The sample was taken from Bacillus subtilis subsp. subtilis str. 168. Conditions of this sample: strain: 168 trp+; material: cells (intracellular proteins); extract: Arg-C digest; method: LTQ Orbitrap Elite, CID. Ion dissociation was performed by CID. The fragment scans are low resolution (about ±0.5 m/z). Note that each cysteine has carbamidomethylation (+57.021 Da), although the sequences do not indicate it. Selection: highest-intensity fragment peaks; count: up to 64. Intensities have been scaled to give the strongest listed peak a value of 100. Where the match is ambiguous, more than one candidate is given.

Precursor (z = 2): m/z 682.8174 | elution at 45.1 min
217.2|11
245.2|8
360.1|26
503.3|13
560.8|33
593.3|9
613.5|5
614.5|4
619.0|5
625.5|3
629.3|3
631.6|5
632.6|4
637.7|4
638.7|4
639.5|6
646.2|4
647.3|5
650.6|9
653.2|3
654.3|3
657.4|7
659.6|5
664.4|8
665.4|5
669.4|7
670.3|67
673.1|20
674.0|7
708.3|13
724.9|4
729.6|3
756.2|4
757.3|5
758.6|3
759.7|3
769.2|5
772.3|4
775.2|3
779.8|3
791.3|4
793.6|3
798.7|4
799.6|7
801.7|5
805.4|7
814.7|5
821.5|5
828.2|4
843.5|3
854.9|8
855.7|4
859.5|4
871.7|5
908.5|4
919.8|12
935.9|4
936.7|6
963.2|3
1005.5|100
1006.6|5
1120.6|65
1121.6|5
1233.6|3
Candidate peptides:
1) MLDPSIDSLMN(+0.98)K (90%)
Chemical formula: C57H97N13O21S2; Monoisotopic mass: 1363.6363 Da; Neutral mass: 1363.620 Da
Annotation:
a2: 217.2
b3: 360.1
y9++: 503.3
y10++: 560.8
y5: 593.3
b6: 657.4
y6: 708.3
b7: 772.3
y7: 821.5
b8: 859.5
y8: 908.5
y9: 1005.5
y9 M+1: 1006.6
y10: 1120.6
y10 M+1: 1121.6
y11: 1233.6